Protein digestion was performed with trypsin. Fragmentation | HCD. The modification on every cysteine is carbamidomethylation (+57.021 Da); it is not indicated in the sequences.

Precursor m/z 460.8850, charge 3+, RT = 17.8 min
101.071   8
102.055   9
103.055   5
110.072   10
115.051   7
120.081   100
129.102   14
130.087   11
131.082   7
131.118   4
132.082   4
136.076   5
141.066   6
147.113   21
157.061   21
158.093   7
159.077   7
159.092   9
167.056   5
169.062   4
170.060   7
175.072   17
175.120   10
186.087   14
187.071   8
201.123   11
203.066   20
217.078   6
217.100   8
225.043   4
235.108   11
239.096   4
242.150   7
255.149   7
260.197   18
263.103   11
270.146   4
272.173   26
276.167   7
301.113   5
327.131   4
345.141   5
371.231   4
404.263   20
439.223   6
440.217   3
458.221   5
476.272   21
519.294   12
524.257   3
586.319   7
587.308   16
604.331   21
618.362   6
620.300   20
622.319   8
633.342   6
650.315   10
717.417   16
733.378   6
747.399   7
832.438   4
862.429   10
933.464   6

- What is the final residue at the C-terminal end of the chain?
  K, lysine.

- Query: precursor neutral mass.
  Computed: 1379.633 Da. Method: (m/z − 1.00728) × 3.

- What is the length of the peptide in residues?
  Residues: 12.

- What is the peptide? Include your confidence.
  FDANADEVDTRK, near certain

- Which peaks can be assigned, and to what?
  [(102.055, "immonium E"), (120.081, "immonium F"), (129.102, "y1-H2O"), (130.087, "y1-NH3"), (147.113, "y1"), (235.108, "a2"), (263.103, "b2"), (301.113, "int. DAN"), (404.263, "y3"), (519.294, "y4"), (524.257, "y9^2"), (618.362, "y5"), (747.399, "y6"), (862.429, "y7"), (933.464, "y8")]
Another precursor seems to contribute: SDIQSEIK [z=2] - b2 203.066, y2 260.197, y4 476.272, y5 604.331, y6 717.417, y7 832.438